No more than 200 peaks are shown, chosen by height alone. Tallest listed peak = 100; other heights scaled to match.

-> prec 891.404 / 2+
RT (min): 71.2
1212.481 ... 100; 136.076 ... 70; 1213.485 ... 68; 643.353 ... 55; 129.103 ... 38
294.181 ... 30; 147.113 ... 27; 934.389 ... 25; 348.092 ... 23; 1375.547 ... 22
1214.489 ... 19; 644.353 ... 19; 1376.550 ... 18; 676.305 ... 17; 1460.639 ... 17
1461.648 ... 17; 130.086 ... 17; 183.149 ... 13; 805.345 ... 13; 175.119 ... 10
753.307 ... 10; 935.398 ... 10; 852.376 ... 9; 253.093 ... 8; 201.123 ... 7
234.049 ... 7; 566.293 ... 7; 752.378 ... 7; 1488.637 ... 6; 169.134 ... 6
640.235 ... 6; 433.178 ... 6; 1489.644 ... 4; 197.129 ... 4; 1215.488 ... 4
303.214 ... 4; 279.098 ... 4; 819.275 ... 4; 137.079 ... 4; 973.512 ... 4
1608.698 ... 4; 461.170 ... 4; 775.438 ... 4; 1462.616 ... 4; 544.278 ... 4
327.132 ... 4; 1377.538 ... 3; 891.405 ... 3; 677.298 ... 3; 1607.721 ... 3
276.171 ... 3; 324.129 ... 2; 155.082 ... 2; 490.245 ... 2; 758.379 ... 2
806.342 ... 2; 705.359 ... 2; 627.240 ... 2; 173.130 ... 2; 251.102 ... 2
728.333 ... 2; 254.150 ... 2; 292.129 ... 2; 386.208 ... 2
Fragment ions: 147.113 y1 +K, 294.181 y2 +F, 490.245 b4, 676.305 b6 +AD, 805.345 b7 +E, 934.389 b8 +E, 1212.481 b10 +YD, 1375.547 b11 +Y, 1488.637 b12 +L, 129.103 y1-H2O, 130.086 y1-NH3, 276.171 y2-H2O, 1460.639 a12, 891.405 parent++, 251.102 YD-CO internal, 279.098 YD internal, 136.076 Y immonium, 137.079 Y immonium iso1, 806.342 b7 iso1, 935.398 b8 iso1, 1213.485 b10 iso1, 1214.489 b10 iso2, 1215.488 b10 iso3, 1376.550 b11 iso1, 1461.648 a12 iso1, 1489.644 b12 iso1
Likeliest peptide: [Acetyl]-AGYRADEEYDYLFK (very strong)
Calculated monoisotopic mass: 1780.7944 Da
Matched intensity: 68%
Bond coverage: 8 of 13
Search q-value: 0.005
Order taken from the database: A1-R4, A5-D6, Y9-D10

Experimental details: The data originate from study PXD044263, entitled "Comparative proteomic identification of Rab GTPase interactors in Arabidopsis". Species sampled: Arabidopsis thaliana. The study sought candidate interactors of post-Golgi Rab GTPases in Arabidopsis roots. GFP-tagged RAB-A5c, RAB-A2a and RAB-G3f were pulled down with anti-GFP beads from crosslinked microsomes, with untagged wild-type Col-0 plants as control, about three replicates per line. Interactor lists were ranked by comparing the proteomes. Liquid-grown seedling roots treated with NAA; DTSSP crosslinking, microsome solubilisation in CHAPS, anti-GFP magnetic bead co-IP; short SDS-PAGE, in-gel trypsin digestion; C18 nanoLC 60 min gradient, Q Exactive HF, top-12 HCD. Experimental condition: strain: Col-0; material: roots; treatment: naphthyl acetic acid; dose: 5 µM; time: 3 days after treatment (17 days growth); medium: 0.3x Murashige and Skoog, 1% sucrose, liquid; extract: anti-GFP co-immunoprecipitation of crosslinked microsomes. Digestion enzyme: trypsin.